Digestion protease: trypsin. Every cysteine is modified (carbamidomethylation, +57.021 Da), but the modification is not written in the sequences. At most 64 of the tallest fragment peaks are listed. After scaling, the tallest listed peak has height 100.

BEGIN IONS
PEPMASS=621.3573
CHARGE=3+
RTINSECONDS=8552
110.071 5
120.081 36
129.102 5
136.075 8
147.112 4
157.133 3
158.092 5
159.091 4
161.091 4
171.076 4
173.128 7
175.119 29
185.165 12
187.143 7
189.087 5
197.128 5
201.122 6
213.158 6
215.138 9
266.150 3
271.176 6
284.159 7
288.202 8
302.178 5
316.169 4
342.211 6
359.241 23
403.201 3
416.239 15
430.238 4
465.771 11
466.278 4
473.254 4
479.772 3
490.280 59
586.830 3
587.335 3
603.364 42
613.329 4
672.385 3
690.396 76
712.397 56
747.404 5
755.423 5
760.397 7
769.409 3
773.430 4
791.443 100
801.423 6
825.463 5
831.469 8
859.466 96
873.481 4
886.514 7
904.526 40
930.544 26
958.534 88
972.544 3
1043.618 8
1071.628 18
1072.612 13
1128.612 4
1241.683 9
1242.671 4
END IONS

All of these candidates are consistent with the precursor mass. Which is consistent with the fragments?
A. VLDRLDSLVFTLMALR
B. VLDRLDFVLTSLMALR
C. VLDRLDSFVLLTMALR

Best fit: B
b and y ions matched in the spectrum: 8 for A, 15 for B and 7 for C.

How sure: 99%
Fragment ions: 175.12 is y1, 288.20 is y2, 359.24 is y3, 490.28 is y4, 603.36 is y5, 690.40 is y6, 791.44 is y7, 904.53 is y8, 213.16 is b2, 712.40 is b6, 859.47 is b7, 430.24 is b7^2, 958.53 is b8, 479.77 is b8^2, 1071.63 is b9, 158.09 is y1-17, 271.18 is y2-17, 342.21 is y3-17, 473.25 is y4-17, 672.39 is y6-18, 773.43 is y7-18, 886.51 is y8-18, 873.48 is y15-17^2, 466.28 is b4-18, 1241.68 is b11-18, 1242.67 is b11-17, 185.17 is a2, 831.47 is a7, 930.54 is a8, 1043.62 is a9, 161.09 is internal-TS-28, 171.08 is internal-TS-18, 173.13 is internal-SL-28, 187.14 is internal-LT-28, 189.09 is internal-TS, 197.13 is internal-LT-18, 201.12 is internal-SL, 215.14 is internal-LT, 316.17 is internal-LMA, 403.20 is internal-SLMA, 120.08 is imm. F